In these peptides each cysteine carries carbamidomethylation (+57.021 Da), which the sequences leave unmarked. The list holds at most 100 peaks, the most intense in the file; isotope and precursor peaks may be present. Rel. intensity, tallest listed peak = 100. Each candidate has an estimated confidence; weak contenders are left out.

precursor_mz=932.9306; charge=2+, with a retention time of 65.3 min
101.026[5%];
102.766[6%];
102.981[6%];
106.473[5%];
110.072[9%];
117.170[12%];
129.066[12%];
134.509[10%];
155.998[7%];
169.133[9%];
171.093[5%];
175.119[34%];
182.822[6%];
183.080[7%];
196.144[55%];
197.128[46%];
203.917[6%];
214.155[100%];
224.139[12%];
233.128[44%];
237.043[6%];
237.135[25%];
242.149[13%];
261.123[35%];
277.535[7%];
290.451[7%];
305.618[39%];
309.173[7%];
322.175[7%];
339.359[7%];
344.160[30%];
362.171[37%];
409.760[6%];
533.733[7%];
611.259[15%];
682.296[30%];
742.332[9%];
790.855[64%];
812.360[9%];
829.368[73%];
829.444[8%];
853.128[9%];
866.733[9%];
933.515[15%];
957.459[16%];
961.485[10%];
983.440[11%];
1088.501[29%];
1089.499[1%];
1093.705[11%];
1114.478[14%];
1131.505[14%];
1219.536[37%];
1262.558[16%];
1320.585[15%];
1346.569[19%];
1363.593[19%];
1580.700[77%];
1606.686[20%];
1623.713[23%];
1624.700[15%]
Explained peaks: nothing assigned
Leading candidate: not identified

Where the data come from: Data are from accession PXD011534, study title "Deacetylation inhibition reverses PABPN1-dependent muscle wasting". The sample was obtained from Mus musculus. The study asks how reduced PABPN1 levels cause muscle wasting by comparing proteome and acetylome of mouse muscles expressing shRNA against PABPN1 with control muscles. Acetylated peptides were enriched with anti-acetyl-lysine beads and analysed alongside total proteomes. Conditions of this sample: genotype: PABPN1 knockdown (shRNA); extract: acetyl-lysine peptide enrichment. Cleavage enzyme: trypsin. MS used: Q Exactive.